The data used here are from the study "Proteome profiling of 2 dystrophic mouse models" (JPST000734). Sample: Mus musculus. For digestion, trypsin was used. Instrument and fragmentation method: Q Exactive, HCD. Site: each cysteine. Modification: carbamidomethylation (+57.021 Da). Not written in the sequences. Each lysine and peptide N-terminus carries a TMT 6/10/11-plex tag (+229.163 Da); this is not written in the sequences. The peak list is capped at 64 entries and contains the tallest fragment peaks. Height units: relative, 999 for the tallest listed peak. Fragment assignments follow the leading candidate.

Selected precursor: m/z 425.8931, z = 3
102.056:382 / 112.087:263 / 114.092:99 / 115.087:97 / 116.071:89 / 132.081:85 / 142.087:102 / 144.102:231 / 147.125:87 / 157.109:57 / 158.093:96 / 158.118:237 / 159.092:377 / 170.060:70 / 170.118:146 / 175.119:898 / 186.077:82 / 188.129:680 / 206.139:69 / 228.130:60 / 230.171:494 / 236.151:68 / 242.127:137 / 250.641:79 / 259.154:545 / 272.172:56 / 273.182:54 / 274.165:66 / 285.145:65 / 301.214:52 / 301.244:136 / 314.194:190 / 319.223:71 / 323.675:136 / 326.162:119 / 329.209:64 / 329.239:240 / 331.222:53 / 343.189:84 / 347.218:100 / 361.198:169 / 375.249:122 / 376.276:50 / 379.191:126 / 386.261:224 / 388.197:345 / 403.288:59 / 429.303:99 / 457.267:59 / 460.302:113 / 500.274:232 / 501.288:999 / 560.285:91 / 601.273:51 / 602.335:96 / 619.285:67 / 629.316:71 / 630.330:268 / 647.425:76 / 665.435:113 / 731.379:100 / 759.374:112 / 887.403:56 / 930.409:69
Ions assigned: [(102.056, "Imm-E"), (112.087, "Imm-R-17"), (157.109, "y1-18"), (158.093, "y1-17"), (159.092, "Imm-W"), (175.119, "y1"), (230.171, "intact tag"), (250.641, "y3-17(2+)"), (259.154, "y3(2+)"), (301.244, "a1"), (314.194, "y2-17"), (323.675, "y4(2+)"), (329.239, "b1"), (331.222, "y2"), (343.189, "internal-WR"), (379.191, "y5-18(2+)"), (386.261, "b2"), (388.197, "y5(2+)"), (500.274, "y3-17"), (501.288, "b3"), (601.273, "internal-EEWR"), (602.335, "a4"), (629.316, "y4-17"), (630.330, "b4"), (731.379, "a5"), (759.374, "b5"), (930.409, "y7-17")]
ID: VGDEEWRR (99%)
Modified residues: only the fixed ones
Error: +0.3 ppm
Share of listed intensity explained: 62%
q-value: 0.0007
Protein's organism: Mus musculus
Order not shown by the fragments: none